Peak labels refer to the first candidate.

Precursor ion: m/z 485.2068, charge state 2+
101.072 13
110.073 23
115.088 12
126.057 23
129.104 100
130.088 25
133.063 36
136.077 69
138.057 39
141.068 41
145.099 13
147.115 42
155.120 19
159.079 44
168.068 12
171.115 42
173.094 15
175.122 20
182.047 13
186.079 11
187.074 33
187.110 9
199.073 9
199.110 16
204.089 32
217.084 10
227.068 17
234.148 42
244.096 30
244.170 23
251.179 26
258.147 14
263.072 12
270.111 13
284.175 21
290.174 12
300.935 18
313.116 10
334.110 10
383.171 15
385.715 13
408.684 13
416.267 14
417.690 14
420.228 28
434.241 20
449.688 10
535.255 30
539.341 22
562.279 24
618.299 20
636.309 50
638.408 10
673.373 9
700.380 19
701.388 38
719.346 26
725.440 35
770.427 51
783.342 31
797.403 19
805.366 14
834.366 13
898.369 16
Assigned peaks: [(147.115, "y1"), (234.148, "y2"), (420.228, "y3"), (535.255, "y4"), (636.309, "y5"), (783.342, "y6"), (898.369, "y7"), (449.688, "y7++"), (187.074, "b2"), (334.110, "b3"), (129.104, "y1-H2O"), (130.088, "y1-NH3"), (618.299, "y5-H2O"), (719.346, "y6-CH4SO"), (383.171, "y6-H2O++"), (834.366, "y7-CH4SO"), (417.690, "y7-CH4SO++"), (270.111, "b3-CH4SO"), (159.079, "a2")]
Candidate sequences:
* ADM(+15.99)TDWSK (probable)
Calculated mass: 968.3909 Da; Share of listed intensity explained: 37%; Backbone bonds with an ion: 7 of 7; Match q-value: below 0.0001; From protein: CTP synthase (pyrG, A0AB35G1U6); Taxon: Leuconostoc gelidum

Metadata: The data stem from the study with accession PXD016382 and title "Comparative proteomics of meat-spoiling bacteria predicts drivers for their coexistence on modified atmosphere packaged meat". The sample: material: bacterial cells; medium: meat simulation medium; time: exponential growth phase. Peptides were produced with trypsin as the protease. Setup: Q Exactive HF-X, HCD.